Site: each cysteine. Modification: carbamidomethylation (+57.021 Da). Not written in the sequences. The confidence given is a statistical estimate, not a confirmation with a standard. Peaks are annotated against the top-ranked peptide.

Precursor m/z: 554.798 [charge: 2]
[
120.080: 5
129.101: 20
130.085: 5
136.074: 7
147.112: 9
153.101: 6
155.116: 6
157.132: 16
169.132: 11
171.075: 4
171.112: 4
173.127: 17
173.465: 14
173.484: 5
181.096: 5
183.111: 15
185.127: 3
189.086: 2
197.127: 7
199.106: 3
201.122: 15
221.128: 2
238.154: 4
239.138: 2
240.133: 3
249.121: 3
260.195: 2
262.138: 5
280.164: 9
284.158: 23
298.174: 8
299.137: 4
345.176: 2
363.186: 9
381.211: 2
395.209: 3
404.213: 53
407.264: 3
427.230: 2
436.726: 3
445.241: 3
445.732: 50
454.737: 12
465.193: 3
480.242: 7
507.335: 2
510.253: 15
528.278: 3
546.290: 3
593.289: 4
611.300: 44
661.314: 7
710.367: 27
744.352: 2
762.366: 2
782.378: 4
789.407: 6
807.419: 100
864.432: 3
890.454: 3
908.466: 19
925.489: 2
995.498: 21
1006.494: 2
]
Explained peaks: [(807.419, "y(7)"), (404.213, "y(7)(2+)"), (445.732, "y(8)-H2O(2+)"), (611.300, "y(5)"), (710.367, "y(6)"), (284.158, "b(3)-H2O"), (995.498, "y(9)"), (129.101, "y(1)-H2O"), (908.466, "y(8)"), (173.127, "a(2)"), (510.253, "y(4)"), (201.122, "b(2)"), (183.111, "b(2)-H2O"), (454.737, "y(8)(2+)"), (169.132, "int(PV-CO)"), (363.186, "y(3)"), (147.112, "y(1)"), (280.164, "int(TPV-H2O)"), (298.174, "int(TPV)"), (197.127, "int(PV)"), (661.314, "int(PVTFTD)"), (789.407, "y(7)-H2O"), (262.138, "y(2)"), (120.080, "imm F"), (130.085, "y(1)-NH3"), (181.096, "int(TP-H2O)"), (171.112, "int(TP-CO)"), (171.075, "int(ST-H2O)"), (593.289, "y(5)-H2O"), (199.106, "int(TP)"), (890.454, "y(8)-H2O"), (546.290, "int(PVTFT)"), (249.121, "int(TF)"), (445.241, "int(PVTF)"), (395.209, "y(7)-H2O(2+)"), (465.193, "int(TFTD)"), (345.176, "y(3)-H2O"), (189.086, "int(ST)"), (381.211, "b(4)-H2O"), (221.128, "int(TF-CO)")]
Matches: {"LSTPVTFTDK": "confident, 99%"}
Modified residues: none | Formula: C50H81N11O17 | Theoretical neutral mass: 1107.5812 Da | Explained intensity: 84% | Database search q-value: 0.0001 | From protein: pancreatic elastase II (ROHU_014834, A0A498NSI9) | Position in protein: 124-133 | Order not shown by the fragments: none

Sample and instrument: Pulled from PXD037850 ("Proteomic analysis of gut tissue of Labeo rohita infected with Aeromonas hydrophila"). The biological source of the sample is Labeo rohita. Experimental condition: material: intestine tissue; treatment: vehicle (PBS injection); time: 48 hours post infection. Protease for the digest: trypsin. MS/MS on Orbitrap Fusion, fragmentation by HCD.